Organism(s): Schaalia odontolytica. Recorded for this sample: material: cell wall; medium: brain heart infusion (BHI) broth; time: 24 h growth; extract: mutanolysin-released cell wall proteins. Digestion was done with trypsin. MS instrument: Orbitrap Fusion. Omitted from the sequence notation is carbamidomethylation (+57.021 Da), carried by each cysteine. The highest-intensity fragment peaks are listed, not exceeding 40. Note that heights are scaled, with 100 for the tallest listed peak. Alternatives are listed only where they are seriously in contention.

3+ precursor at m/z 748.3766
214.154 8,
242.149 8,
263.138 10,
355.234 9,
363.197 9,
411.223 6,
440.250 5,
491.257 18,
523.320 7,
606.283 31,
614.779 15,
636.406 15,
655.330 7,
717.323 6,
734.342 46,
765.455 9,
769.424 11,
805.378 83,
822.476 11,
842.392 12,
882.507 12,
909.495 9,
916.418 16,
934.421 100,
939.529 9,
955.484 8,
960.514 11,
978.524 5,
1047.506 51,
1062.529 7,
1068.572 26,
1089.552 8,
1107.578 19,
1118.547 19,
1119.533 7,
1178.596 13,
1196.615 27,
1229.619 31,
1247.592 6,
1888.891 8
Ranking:
* QILPAIEGSSEALEAQDQSTR, very high
Modified residues: none; Elemental formula: C93H155N27O37; Calculated mass: 2242.1077 Da; Error: +0.1 ppm; Intensity explained: 75%; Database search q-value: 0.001; Species: Schaalia odontolytica; Residues the ladder does not order: Q1-I2, P4-A5, S19-R21
Peak labels:
- 214.154: a2
- 242.149: b2
- 355.234: b3
- 363.197: y3
- 411.223: internal PAIE
- 491.257: y4
- 523.320: b5
- 606.283: y5
- 636.406: b6
- 717.323: y6-NH3
- 734.342: y6
- 765.455: b7
- 805.378: y7
- 822.476: b8
- 909.495: b9
- 916.418: y8-H2O
- 934.421: y8
- 978.524: b10-H2O
- 1047.506: y9
- 1107.578: b11-H2O
- 1118.547: y10
- 1178.596: b12-H2O
- 1196.615: b12
- 1247.592: y11
- 1888.891: y18